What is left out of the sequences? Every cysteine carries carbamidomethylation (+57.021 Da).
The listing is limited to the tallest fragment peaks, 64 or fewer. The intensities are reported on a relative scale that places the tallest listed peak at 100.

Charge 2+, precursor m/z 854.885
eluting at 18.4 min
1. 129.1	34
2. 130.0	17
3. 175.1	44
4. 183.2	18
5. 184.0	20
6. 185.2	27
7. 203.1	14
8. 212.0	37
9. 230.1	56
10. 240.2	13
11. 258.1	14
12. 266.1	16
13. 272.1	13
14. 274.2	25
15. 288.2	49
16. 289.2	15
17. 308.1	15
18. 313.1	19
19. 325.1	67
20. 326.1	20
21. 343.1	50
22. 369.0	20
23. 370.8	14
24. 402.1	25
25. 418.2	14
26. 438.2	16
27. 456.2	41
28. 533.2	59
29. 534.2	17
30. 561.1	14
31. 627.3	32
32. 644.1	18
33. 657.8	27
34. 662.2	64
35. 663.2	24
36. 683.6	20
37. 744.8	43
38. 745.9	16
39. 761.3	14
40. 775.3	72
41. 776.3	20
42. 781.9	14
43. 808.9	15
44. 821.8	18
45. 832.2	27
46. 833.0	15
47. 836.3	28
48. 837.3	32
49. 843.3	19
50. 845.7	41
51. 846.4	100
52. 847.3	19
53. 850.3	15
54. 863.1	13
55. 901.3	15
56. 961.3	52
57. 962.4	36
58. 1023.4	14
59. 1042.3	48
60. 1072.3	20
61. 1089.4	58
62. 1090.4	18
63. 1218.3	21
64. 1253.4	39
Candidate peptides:
#1 TTQCEQDALEMQVR - 0.99
Elemental formula: C67H113N21O27S2
Intensity explained: 39%
Cleavages seen: 9 of 13
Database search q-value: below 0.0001
Protein match: Mediator of RNA polymerase II transcription subunit 22 (MED22, Q9V439)
Protein positions: 54-67
Fragment annotation: 175.1 (y1 or a2), 203.1 (b2), 274.2 (y2), 313.1 (b3-H2O), 402.1 (y3), 533.2 (y4), 534.2 (y4 13C), 662.2 (y5), 663.2 (y5 13C), 775.3 (y6), 776.3 (y6 13C), 845.7 (parent-H2O(2+)), 846.4 (y7), 847.3 (y7 13C), 863.1 (b7), 961.3 (y8), 962.4 (y8 13C), 1089.4 (y9), 1090.4 (y9 13C)

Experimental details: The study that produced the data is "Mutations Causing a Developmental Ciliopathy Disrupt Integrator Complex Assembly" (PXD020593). Species listed for the study: Drosophila melanogaster and Homo sapiens. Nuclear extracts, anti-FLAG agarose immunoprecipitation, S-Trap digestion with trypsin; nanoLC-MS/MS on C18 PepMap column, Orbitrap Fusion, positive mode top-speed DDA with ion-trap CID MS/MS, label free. Experimental condition: strain: S2. enzyme=trypsin. Mass spectrometer: Orbitrap Fusion. Low-resolution MS/MS; allow 0.5 m/z on fragment masses.